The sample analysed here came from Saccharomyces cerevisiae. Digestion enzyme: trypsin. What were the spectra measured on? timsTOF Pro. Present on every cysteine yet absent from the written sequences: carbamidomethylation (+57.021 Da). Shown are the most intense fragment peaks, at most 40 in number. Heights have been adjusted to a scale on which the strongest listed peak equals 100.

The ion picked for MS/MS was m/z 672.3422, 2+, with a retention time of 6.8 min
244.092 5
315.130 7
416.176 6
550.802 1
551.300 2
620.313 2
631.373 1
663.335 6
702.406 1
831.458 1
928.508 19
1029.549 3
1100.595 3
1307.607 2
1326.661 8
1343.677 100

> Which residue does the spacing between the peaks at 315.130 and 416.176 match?
The difference is 101.046, which corresponds to threonine (T), residue mass 101.048.

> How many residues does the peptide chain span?
A total of 12 residues.

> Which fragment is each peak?
b2 244.09, b3 315.13, b4 416.18, y10^2 550.80, y5 631.37, parent-H2O^2 663.34, y6 702.41, y7 831.46, y8 928.51, y9 1029.55, y10 1100.60, parent 1343.68

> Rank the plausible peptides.
- NEATPEAEQVKK | 99%